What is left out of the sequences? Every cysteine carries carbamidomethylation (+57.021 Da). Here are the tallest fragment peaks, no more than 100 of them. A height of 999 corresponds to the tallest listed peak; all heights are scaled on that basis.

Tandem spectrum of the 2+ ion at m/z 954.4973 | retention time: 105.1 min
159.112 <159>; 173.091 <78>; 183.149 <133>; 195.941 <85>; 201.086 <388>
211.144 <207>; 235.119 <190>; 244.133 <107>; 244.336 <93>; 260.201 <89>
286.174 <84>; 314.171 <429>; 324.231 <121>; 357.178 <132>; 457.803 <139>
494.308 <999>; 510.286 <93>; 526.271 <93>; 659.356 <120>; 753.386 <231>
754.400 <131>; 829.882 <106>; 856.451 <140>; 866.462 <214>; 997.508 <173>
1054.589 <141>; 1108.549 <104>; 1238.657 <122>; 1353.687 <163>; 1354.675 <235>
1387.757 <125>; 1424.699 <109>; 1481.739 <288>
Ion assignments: 260.201: y2 +LK, 494.308: y4 +PH, 753.386: y7 +SGD, 866.462: y8 +L, 997.508: y9 +M, 1238.657: y11 +LQ, 1353.687: y12 +D, 1424.699: y13 +A, 1481.739: y14 +G, 201.086: b2 +AE, 314.171: b3 +I, 1108.549: y10-NH3, 173.091: a2, 286.174: a3, 235.119: int(PH), 357.178: int(DLQ)
Leading candidate: AEILGADLQMLSGDPHLK - 0.99
Mods: none
Calculated mass: 1906.9822 Da
Mass error: -1.2 ppm
Share of listed intensity explained: 63%
Precursor neutral mass: 1906.980 Da
Specificity: one end was not made by the enzyme

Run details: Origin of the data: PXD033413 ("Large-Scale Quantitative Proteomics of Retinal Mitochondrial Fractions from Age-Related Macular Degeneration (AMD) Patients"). The sample comes from Homo sapiens. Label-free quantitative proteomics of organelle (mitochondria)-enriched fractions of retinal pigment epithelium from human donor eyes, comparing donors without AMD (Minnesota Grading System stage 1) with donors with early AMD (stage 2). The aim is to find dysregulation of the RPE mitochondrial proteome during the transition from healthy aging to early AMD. Sample details: material: retinal pigment epithelium, organelle-enriched fraction; clinical group: early AMD (Minnesota Grading System stage 2). The digestion used trypsin. Spectrometer: Orbitrap Fusion Lumos.